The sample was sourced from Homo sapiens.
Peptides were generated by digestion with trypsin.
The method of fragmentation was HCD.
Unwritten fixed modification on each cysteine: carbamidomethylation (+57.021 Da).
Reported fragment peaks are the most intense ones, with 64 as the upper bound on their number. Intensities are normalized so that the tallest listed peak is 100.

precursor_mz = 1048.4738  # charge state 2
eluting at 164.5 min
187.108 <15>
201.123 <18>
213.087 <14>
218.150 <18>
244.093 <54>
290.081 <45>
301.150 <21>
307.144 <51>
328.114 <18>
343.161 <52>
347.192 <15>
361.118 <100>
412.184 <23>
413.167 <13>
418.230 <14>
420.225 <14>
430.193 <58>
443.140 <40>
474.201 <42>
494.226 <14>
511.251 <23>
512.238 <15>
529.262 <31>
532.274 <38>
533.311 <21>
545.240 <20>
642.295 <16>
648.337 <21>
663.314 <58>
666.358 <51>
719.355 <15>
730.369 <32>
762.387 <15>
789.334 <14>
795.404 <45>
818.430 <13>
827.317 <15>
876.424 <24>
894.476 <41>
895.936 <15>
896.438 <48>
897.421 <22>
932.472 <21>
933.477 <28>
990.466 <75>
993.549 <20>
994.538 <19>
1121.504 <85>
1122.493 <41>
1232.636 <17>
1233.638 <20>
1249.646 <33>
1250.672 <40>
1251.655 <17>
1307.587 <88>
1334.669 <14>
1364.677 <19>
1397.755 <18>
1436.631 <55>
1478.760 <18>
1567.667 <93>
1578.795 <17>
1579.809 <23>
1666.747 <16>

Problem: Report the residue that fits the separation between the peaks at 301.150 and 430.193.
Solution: The gap comes to 129.043. The residue that fits is glutamate (E), residue mass 129.043.

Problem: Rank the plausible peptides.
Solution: SVNEVMEWMNNVMNAQ(deam)AK (99%)

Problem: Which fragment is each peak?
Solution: 1567.667 -> y13; 1307.587 -> y11; 1121.504 -> y10; 990.466 -> y9; 430.193 -> b4; 663.314 -> y6; 1436.631 -> y12; 244.093 -> int NE; 343.161 -> int VNE; 474.201 -> int NEVM; 532.274 -> y5; 529.262 -> b5; 876.424 -> y8; 511.251 -> b5-H2O; 412.184 -> b4-H2O; 301.150 -> b3; 201.123 -> y2-NH3; 218.150 -> y2; 1666.747 -> y14; 642.295 -> b6-H2O; 187.108 -> b2; 347.192 -> y3; 762.387 -> y7; 512.238 -> b5-NH3; 418.230 -> y4; 413.167 -> b4-NH3

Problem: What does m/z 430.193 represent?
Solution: m/z 430.193 is identified as b4, representing the first 4 residues (SVNE), charge 1+.

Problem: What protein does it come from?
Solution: Heat shock protein 105 kDa (HSPH1, Q92598), residues 754 to 771.

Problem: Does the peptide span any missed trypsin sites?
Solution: No site was missed.